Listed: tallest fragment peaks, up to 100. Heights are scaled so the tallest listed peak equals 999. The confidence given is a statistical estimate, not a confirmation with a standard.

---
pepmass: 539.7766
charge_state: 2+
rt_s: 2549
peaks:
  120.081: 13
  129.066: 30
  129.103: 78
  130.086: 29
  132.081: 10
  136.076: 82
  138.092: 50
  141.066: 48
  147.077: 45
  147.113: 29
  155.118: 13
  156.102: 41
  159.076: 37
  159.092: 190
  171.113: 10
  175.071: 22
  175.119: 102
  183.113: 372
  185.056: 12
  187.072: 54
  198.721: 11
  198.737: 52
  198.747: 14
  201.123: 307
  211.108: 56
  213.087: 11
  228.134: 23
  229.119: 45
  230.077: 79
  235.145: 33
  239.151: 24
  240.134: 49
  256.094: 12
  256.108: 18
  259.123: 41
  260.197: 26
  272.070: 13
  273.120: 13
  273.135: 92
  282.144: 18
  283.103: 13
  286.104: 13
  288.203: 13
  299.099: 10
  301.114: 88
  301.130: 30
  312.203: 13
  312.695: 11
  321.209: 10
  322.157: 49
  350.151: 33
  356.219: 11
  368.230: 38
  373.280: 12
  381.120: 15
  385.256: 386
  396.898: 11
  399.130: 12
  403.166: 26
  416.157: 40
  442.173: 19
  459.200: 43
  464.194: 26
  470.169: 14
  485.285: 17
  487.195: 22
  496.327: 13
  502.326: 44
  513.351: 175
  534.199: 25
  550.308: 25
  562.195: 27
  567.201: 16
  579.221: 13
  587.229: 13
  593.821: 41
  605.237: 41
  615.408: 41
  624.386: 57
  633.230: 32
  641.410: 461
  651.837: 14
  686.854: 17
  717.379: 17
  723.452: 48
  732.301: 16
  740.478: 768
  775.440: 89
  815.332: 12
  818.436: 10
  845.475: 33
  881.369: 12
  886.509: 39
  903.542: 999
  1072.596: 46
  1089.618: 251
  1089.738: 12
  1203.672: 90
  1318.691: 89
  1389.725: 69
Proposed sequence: SSEC(cam)IELLK (prob. 90%)
Mass error: +1.0 ppm | Share of listed intensity explained: 6% | Bond coverage: 7 of 8 | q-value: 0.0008 | Neutral mass: 1077.539 Da | Order not fixed by the main ion series: none
Annotated peaks: 129.103: y1-H2O | 130.086: y1-NH3 | 147.077: a2 | 147.113: y1 | 175.071: b2 | 260.197: y2 | 286.104: b3-H2O | 373.280: y3 | 502.326: y4 | 615.408: y5 | 775.440: y6

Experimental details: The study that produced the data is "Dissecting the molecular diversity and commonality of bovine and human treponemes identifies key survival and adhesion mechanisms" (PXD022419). The sample: organism: Treponema phagedenis; material: cell pellet. Protein cleavage by trypsin. Data acquired on Q Exactive.